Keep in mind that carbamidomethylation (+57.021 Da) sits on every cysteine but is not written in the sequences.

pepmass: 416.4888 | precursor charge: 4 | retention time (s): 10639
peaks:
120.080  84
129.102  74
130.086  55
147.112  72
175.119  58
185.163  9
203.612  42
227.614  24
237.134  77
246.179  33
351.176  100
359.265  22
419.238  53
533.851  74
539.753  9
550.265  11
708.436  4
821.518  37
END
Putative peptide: VHNMDPLRDLLLVK
Chance of being right: 99%
Mods: none
Molecular formula: C74H127N21O20S
Theoretical neutral mass: 1661.9287 Da
Mass error: -1.6 ppm
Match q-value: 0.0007
From protein: 3,4-dihydroxy-2-butanone 4-phosphate synthase (ribAB-I, Q88QH7)
Location: 259-272
Organism: Pseudomonas putida
Neutral mass: 1661.926 Da
Residues the ladder does not order: V1-H2, M4-D5, P6-D9
Labelled peaks: 147.112 [y1], 246.179 [y2], 359.265 [y3], 533.851 [y9^2+], 237.134 [b2], 351.176 [b3], 539.753 [b9^2+], 129.102 [y1-H2O], 130.086 [y1-NH3], 708.436 [internal PLRDLL]

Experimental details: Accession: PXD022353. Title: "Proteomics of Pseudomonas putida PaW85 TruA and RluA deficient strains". The sample was taken from Pseudomonas putida KT2440. Sample conditions: strain: PaW85 (KT2440 isogenic); material: whole cells; genotype: truA deletion; medium: M9 glucose + casamino acids; time: mid-log phase. Proteolytic enzyme: trypsin. The peptides were measured on LTQ Orbitrap XL.